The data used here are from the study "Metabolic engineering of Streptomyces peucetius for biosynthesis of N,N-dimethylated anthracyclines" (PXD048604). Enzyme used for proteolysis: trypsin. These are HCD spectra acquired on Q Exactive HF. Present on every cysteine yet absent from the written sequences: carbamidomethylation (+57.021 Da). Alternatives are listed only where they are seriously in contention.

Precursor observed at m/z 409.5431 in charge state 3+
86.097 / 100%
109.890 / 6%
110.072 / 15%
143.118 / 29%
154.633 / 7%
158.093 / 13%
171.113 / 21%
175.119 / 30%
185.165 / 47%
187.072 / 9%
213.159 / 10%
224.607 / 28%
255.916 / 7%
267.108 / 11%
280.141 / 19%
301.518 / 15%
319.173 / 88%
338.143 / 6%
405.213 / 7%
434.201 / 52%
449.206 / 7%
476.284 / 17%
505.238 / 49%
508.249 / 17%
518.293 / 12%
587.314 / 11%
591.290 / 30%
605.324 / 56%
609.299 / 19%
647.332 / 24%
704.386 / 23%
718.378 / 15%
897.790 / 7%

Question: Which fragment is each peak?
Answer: 86.097 [immonium L/I], 110.072 [immonium H], 158.093 [y1-NH3], 175.119 [y1], 187.072 [int AD], 267.108 [int HE], 280.141 [b3], 319.173 [y3], 434.201 [y4], 505.238 [y5], 508.249 [b5], 591.290 [b6-H2O], 609.299 [b6]

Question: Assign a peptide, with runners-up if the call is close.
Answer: AAHEVTLADGSR
ID confidence: 99%

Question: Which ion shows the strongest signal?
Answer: Peak m/z 86.097 -> immonium L/I: the immonium ion of leucine or isoleucine.